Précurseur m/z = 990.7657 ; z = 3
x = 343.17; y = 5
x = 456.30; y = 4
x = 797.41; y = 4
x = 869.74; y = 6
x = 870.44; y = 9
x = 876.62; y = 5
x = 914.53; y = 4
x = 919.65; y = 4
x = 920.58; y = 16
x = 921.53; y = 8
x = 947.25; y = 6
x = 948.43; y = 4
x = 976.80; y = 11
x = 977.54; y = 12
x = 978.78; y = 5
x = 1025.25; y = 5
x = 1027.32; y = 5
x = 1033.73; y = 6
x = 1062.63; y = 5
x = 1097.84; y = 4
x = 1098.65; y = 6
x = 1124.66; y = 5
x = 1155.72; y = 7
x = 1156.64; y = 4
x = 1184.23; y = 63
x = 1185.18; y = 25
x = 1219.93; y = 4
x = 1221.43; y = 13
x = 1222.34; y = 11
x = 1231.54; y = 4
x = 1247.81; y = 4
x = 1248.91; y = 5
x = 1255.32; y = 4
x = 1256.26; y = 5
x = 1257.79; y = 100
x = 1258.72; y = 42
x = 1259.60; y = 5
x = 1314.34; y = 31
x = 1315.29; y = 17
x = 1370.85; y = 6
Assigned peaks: 343.17: b3 | 456.30: b4 | 870.44: y15++ | 914.53: y24+++ | 920.58: y16++ | 977.54: y17++ | 1098.65: y19++ | 1184.23: y21++ | 1231.54: b11 | 1257.79: y22++ | 1314.34: y23++
Peptide candidates:
#1 DNLLFGDEIITNGFHSC[Carbamidomethyl]ESDEEDRAS [90%]
Molecular formula: C123H184N34O50S; Theoretical neutral mass: 2969.2621 Da; Error: +4.4 ppm; Explained intensity: 52%; Backbone bonds with an ion: 8 of 25

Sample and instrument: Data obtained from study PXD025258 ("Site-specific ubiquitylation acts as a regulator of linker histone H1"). Conditions of this sample: method: intact protein mass, micrOTOF II ESI-TOF. The proteins were cleaved with trypsin. The fragmentation method was CID. Expect fragment mass errors of up to 0.5 m/z.